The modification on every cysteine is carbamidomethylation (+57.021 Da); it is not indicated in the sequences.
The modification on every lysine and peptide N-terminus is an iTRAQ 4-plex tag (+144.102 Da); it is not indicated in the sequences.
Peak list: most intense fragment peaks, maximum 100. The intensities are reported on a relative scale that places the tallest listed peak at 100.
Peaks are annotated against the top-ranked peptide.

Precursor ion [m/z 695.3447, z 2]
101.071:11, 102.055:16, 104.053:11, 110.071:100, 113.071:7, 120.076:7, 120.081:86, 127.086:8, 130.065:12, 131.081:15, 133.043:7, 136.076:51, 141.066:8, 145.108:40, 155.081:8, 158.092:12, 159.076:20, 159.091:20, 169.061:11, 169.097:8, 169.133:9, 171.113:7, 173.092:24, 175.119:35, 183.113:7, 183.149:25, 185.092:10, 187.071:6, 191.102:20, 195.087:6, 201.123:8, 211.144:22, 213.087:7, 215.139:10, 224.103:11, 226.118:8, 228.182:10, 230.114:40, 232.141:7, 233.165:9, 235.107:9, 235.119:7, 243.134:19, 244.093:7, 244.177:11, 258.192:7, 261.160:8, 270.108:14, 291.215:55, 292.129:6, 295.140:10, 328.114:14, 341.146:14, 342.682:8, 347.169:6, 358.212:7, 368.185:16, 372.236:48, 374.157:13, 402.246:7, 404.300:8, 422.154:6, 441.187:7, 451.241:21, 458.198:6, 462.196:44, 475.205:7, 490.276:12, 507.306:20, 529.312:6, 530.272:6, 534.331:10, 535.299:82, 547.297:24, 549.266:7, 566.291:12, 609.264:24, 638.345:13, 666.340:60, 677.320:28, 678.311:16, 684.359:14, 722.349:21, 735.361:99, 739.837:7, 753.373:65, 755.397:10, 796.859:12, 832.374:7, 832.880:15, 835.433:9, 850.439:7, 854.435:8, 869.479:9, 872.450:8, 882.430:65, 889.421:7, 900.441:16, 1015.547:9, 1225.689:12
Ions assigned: y_2 191.102, b_1 244.177, b_2 372.236, b_3 535.299, b_4 666.340, b_5 753.373, b_6 900.441, y_2-H2O 173.092, y_3-H2O 230.114, b_5-H2O 735.361, b_6-H2O 882.430, a_3 507.306, a_4 638.345, a_6 872.450, Imm-Q 101.071, Imm-E 102.055, Imm-M 104.053, Imm-F 120.081, Imm-Y 136.076, cleaved tag 145.108
Proposed sequence: VQYMSFLEGTA - almost certain, 99%
Modified residues: only the fixed ones
Chemical formula: C60[13C]3H96N13[15N]O19S
Mass error: -1.4 ppm
Taxon: Mus musculus
Order not shown by the fragments: L7-G9, T10-A11

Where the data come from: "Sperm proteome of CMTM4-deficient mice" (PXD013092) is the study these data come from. The sample originates from Mus musculus. Sample details: material: sperm; itraq mix: Cmtm4 knockout and wild type. Protease used: trypsin. Spectra were acquired on Q Exactive.